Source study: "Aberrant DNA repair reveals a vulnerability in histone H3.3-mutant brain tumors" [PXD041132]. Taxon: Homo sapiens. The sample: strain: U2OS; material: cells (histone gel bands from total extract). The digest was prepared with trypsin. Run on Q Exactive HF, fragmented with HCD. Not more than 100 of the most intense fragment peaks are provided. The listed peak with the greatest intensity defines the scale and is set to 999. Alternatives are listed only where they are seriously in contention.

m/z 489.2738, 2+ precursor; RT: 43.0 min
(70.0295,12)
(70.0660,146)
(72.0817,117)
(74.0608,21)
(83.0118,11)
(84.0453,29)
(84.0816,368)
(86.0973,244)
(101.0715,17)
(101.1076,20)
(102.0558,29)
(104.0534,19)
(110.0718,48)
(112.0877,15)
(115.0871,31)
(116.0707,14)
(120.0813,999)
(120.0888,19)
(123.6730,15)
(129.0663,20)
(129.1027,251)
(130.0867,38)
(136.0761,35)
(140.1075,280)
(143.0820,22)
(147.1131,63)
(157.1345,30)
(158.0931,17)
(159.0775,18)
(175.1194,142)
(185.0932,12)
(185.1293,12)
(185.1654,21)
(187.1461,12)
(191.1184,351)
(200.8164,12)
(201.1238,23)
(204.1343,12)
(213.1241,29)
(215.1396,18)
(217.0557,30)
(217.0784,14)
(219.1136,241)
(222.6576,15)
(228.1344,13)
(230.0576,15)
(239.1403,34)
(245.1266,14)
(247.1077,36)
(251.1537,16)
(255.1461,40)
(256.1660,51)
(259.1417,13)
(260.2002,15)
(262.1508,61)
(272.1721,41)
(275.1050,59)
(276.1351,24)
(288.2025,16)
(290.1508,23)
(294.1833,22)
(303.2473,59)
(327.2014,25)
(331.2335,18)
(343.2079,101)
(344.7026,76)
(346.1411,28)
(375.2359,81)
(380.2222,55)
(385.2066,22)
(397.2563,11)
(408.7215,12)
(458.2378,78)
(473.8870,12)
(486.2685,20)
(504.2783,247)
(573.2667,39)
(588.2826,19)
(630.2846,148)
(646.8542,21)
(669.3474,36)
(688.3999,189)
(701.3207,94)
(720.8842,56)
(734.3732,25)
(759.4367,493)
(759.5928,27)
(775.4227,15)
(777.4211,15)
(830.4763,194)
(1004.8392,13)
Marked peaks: immonium E-H2O (84.0453); immonium L/I (86.0973); immonium E (102.0558); immonium R-NH3 (112.0877); internal AA-CO (115.0871); immonium F (120.0813); internal AA (143.0820); y1-NH3 (158.0931); y1 (175.1194); a2 (191.1184); internal LS (201.1238); b2 (219.1136); y2-NH3 (245.1266); internal AK(+56.03) (256.1660); y2 (262.1508); b3 (290.1508); internal AAK(+56.03) (327.2014); y5^2 (344.7026); y3 (375.2359); y6^2 (380.2222); internal AK(+56.03)E (385.2066); y4-H2O (486.2685); y4 (504.2783); y5 (688.3999); y6 (759.4367); y7 (830.4763)
Candidate: FAAK(+56.03)ELSR
Certainty: 0.90
Mass error: -1.2 ppm
Intensity explained: 56%
Cleavages seen: 7 of 7
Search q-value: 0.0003
Organism: Homo sapiens
Precursor neutral mass: 976.533 Da